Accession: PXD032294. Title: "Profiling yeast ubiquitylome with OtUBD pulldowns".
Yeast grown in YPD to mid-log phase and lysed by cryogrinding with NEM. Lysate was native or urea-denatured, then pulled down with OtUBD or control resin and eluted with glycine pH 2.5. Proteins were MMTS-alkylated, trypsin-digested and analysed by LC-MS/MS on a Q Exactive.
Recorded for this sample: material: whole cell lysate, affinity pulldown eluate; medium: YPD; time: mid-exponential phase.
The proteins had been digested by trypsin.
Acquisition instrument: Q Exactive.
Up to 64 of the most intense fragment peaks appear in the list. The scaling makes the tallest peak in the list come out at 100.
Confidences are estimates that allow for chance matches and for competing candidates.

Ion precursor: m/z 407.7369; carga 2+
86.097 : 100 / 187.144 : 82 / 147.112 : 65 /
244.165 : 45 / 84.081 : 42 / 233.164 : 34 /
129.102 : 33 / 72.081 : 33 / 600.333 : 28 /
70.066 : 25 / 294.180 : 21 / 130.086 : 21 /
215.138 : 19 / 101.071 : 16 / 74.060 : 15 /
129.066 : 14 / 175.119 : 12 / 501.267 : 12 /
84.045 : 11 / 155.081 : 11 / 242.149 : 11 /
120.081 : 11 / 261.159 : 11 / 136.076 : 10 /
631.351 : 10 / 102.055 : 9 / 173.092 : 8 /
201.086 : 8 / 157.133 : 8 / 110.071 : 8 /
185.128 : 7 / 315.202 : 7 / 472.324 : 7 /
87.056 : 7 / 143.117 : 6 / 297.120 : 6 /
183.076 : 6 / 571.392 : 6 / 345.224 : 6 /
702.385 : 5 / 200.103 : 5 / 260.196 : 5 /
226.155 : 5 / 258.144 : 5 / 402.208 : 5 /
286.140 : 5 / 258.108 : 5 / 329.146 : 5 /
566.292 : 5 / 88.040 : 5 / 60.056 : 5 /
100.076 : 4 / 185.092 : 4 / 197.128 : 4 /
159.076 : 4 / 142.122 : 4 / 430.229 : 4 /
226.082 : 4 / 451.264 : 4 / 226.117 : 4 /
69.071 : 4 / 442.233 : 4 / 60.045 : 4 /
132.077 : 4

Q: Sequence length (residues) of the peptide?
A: 8 residues long.

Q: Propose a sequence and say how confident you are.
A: TIVADAPK
P(correct): 0.99
Alternative assignments: none found

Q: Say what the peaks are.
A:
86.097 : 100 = imm. L/I / 187.144 : 82 = a2 / 147.112 : 65 = y1 /
244.165 : 45 = y2 / 84.081 : 42 = imm. K-NH3 / 233.164 : 34 = unknown /
129.102 : 33 = y1-H2O / 72.081 : 33 = imm. V / 600.333 : 28 = y6 /
70.066 : 25 = imm. P / 294.180 : 21 = unknown / 130.086 : 21 = y1-NH3 /
215.138 : 19 = b2 / 101.071 : 16 = unknown / 74.060 : 15 = a1 /
129.066 : 14 = unknown / 175.119 : 12 = unknown / 501.267 : 12 = y5 /
84.045 : 11 = unknown / 155.081 : 11 = unknown / 242.149 : 11 = unknown /
120.081 : 11 = unknown / 261.159 : 11 = unknown / 136.076 : 10 = unknown /
631.351 : 10 = unknown / 102.055 : 9 = unknown / 173.092 : 8 = unknown /
201.086 : 8 = unknown / 157.133 : 8 = unknown / 110.071 : 8 = unknown /
185.128 : 7 = unknown / 315.202 : 7 = y3 / 472.324 : 7 = unknown /
87.056 : 7 = unknown / 143.117 : 6 = unknown / 297.120 : 6 = unknown /
183.076 : 6 = unknown / 571.392 : 6 = unknown / 345.224 : 6 = unknown /
702.385 : 5 = unknown / 200.103 : 5 = unknown / 260.196 : 5 = unknown /
226.155 : 5 = y2-H2O / 258.144 : 5 = unknown / 402.208 : 5 = unknown /
286.140 : 5 = internal-VAD / 258.108 : 5 = internal-ADA / 329.146 : 5 = unknown /
566.292 : 5 = unknown / 88.040 : 5 = imm. D / 60.056 : 5 = unknown /
100.076 : 4 = unknown / 185.092 : 4 = unknown / 197.128 : 4 = b2-H2O /
159.076 : 4 = unknown / 142.122 : 4 = unknown / 430.229 : 4 = y4 /
226.082 : 4 = unknown / 451.264 : 4 = unknown / 226.117 : 4 = unknown /
69.071 : 4 = unknown / 442.233 : 4 = unknown / 60.045 : 4 = unknown /
132.077 : 4 = unknown

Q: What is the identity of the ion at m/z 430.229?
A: m/z 430.229: y4, the last 4 residues (DAPK), charge 1+.

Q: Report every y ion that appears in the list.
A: y1, y2, y3, y4, y5 and y6.

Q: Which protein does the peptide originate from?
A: Myosin tail region-interacting protein MTI1 (BBC1, P47068), residues 194 to 201.

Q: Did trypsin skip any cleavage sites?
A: None were missed.